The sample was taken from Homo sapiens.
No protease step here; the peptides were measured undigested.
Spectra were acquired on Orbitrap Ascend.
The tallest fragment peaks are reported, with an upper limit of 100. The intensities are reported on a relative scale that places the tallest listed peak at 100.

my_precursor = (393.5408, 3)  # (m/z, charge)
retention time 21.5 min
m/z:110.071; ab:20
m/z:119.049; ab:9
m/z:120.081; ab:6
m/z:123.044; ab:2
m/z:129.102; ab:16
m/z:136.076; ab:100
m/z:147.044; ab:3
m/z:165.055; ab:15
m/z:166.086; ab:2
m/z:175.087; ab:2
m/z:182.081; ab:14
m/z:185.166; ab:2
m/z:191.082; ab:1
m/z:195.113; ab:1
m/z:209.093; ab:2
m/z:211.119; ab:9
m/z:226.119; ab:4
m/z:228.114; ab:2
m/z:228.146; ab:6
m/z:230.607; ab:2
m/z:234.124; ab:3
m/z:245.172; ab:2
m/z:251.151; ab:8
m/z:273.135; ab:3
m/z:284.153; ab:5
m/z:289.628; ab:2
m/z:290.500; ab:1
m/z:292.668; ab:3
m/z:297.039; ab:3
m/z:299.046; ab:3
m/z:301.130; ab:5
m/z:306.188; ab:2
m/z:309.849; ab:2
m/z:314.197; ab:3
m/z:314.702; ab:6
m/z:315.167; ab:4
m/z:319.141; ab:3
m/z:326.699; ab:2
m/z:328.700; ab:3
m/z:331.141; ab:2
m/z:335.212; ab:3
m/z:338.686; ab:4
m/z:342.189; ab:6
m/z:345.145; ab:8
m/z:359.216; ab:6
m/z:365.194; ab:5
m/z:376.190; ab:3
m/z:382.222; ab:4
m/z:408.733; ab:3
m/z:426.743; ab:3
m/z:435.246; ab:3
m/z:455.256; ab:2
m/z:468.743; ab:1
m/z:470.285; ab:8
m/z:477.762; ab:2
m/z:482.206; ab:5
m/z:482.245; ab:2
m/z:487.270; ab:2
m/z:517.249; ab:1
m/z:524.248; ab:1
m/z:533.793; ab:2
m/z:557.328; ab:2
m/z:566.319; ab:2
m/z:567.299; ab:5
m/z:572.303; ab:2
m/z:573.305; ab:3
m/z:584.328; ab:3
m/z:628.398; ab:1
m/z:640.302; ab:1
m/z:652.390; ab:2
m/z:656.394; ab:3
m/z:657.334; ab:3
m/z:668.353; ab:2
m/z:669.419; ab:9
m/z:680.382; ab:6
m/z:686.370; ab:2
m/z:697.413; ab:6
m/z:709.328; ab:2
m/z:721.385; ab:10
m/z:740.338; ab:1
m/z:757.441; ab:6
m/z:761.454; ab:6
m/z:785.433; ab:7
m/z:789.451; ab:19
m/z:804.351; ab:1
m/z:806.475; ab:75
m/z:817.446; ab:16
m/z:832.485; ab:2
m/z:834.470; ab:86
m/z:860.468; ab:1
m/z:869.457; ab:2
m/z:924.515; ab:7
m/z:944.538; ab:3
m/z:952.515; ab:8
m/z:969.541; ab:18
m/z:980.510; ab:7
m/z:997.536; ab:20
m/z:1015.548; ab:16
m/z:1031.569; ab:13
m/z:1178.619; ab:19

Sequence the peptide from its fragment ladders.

The precursor's neutral mass is 1177.601 Da, given m/z 393.5408 and charge 3+.

Take water plus a proton (19.018) as the start and read the y series from the C-terminus:
y1 182.081: +163.063 = Y
y2 345.145: +163.064 = Y
y3 482.206: +137.061 = H
y5 709.328: +227.122 = possibly A + R, or L/I + N, or Q + V (order not shown)
How far from the last y ion to MH+? 469.28 = a gap, not read here

b series (read from the N-terminus; start 1.007, a proton):
b2 228.146: +227.139 = possibly A + R, or L/I + N, or Q + V (order not shown)
b3 342.189: +114.043 = N
b4 470.285: +128.096 = K
b5 584.328: +114.043 = N
b6 697.413: +113.085 = L/I
b7 834.470: +137.057 = H
b8 997.536: +163.066 = Y
MH+ - H2O - last b ion: 163.06 = Y

Putting the steps together: [gap 227.139]NKNLHYY. This is not a full sequence. Read L as L or I.

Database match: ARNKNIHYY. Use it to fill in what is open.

The gap of 227.139 is AR, calculated 227.138.
Total: 1177.599 Da calculated, 1177.601 Da from the precursor.

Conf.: 0.99
Marked peaks: H immonium (110.071); Y immonium (136.076); y1 (182.081); b2-17 (211.119); b2 (228.146); internal-IH (251.151); internal-HY-28 (273.135); b5-17^2+ (284.153); b5^2+ (292.668); internal-HY (301.130); a3 (314.197); b3 (342.189); y2 (345.145); internal-NIH (365.194); b7-18^2+ (408.733); b4 (470.285); y3 (482.206); b5-18 (566.319); b5-17 (567.299); b5 (584.328); a6 (669.419); b6-17 (680.382); b6 (697.413); y5 (709.328); a7 (806.475); b7-17 (817.446); b7 (834.470); a8 (969.541); b8-17 (980.510); b8 (997.536)